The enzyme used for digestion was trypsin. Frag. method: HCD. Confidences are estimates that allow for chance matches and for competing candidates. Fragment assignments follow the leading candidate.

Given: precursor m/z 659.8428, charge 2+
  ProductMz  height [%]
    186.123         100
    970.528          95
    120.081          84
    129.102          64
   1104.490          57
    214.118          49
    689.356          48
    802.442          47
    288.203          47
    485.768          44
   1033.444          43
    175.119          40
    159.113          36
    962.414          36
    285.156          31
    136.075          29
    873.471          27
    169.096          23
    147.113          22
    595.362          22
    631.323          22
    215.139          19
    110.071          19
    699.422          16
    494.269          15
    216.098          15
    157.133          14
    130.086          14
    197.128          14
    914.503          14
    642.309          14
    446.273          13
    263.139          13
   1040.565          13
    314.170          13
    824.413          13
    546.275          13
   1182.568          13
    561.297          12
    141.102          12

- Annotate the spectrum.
  120.081  immonium F
175.119  y1
446.273  y4
485.768  y9^2
561.297  y5
689.356  y6
802.442  y7
873.471  y8
970.528  y9

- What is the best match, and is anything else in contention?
  FSNPAIQDTVAR [0.99]